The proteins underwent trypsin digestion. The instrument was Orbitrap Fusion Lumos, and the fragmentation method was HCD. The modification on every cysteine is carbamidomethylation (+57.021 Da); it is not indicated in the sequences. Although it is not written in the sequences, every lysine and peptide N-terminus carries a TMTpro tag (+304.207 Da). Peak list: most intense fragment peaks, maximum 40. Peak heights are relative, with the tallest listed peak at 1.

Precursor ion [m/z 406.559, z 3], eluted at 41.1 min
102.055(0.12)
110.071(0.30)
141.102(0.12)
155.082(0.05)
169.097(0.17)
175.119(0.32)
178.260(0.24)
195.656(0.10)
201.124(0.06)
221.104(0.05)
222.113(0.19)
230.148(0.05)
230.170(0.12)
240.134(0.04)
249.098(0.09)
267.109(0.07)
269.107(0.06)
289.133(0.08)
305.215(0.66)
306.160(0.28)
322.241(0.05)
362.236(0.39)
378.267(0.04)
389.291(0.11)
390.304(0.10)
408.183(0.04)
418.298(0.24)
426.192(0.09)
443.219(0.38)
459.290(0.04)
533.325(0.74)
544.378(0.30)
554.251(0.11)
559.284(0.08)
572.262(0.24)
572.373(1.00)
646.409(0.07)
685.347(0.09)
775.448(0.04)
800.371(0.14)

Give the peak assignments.
175.12 y1 +R, 306.16 y2 +M, 443.22 y3 +H, 222.11 y3++, 572.26 y4 +E, 685.35 y5 +L, 800.37 y6 +D, 418.30 b1 +I, 533.33 b2 +D, 646.41 b3 +L, 775.45 b4 +E, 289.13 y2-NH3, 426.19 y3-NH3, 554.25 y4-H2O, 390.30 a1, 249.10 EH-H2O internal, 267.11 EH internal, 269.11 HM internal, 102.06 Imm-E, 110.07 Imm-H, 305.22 intact tag

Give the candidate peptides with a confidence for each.
  IDLEHMR	99%

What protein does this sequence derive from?
Ras-related protein Rab-28 (Rab28, Q99KL7), residues 131 to 137.

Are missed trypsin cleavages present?
No site was missed.